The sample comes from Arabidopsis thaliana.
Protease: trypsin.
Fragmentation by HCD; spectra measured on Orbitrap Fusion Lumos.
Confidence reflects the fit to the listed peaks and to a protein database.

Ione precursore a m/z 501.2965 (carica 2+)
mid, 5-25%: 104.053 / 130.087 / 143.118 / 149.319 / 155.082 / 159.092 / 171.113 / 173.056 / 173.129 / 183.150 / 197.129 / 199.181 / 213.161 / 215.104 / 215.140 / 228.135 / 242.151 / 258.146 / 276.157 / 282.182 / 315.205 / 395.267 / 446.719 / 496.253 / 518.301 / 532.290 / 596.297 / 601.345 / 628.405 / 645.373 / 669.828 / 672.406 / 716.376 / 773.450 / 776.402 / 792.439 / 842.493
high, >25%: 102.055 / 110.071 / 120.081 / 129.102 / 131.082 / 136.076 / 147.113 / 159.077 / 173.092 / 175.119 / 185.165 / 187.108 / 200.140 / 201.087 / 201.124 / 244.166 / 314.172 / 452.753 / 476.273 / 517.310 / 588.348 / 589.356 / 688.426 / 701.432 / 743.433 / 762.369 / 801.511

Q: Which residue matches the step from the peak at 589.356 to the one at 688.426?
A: The residue mass of valine (V) is 99.068, which matches the gap of 99.070.

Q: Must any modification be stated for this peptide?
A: The answer is no.

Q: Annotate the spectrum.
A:
y1	147.113
y2	276.157
y4	476.273
y5	589.356
y6	688.426
y7	801.511
b2	201.087
b3	314.172
y1-H2O	129.102
y1-NH3	130.087
y2-H2O	258.146
a2	173.092
imm. E	102.055

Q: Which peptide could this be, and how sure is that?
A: AELVLSIEK
Match confidence: 99%

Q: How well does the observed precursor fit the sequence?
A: Calculated m/z: 501.2975; error: -2.0 ppm.

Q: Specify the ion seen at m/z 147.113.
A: At m/z 147.113: y1, corresponding to the last residue (K), charge 1+.

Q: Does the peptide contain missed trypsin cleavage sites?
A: None were missed.

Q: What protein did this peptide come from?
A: NAP1-related protein 1 (NRP1, Q9CA59), residues 25 to 33 (other genes whose proteins hold it: 4).